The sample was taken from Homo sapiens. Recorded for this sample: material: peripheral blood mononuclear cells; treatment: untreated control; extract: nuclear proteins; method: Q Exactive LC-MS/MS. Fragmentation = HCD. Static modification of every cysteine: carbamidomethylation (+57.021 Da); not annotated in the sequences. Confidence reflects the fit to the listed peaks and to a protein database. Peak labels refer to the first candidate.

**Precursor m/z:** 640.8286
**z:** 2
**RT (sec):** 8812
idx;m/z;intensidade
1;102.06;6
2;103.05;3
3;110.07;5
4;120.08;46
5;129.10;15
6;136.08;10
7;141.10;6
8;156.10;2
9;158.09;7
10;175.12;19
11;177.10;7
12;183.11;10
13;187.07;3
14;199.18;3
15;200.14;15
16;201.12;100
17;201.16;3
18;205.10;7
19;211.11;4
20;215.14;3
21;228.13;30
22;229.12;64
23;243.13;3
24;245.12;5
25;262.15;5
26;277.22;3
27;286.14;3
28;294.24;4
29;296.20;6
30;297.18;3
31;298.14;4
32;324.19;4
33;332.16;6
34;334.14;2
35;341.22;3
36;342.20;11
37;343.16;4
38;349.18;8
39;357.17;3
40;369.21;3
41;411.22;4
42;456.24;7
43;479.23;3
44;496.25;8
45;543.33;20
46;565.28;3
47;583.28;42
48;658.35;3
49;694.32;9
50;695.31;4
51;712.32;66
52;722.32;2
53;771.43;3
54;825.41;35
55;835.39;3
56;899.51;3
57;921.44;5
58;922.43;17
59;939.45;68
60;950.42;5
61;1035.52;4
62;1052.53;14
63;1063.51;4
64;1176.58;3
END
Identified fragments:
- 201.12: a2
- 939.45: y8
- 712.32: y6
- 229.12: b2
- 120.08: imm(F)
- 583.28: y5
- 825.41: y7
- 228.13: IN internal
- 175.12: y1
- 922.43: y8-NH3
- 200.14: IN-CO internal
- 1052.53: y9
- 342.20: b3
- 694.32: y6-H2O
- 496.25: y4
- 349.18: y3
- 456.24: b4
- 158.09: y1-NH3
- 332.16: y3-NH3
- 102.06: imm(E)
- 245.12: y2-NH3
- 262.15: y2
- 921.44: y8-H2O
- 1035.52: y9-NH3
- 324.19: b3-H2O
- 211.11: b2-H2O
- 479.23: y4-NH3
- 243.13: IE internal
- 565.28: y5-H2O
- 215.14: IE-CO internal
- 341.22: LIN internal
- 357.17: NIE internal
Matches:
  DLINIESFSSR	99%
Molecular formula: C55H89N15O20 | Calculated monoisotopic mass: 1279.6408 Da | Mass error: +1.4 ppm | Explained intensity: 80% | Bond coverage: 9 of 10 | Protein match: Nucleolar protein 56 (NOP56, O00567) | Protein positions: 260-270 | Protein's organism: Homo sapiens | Measured neutral mass: 1279.643 Da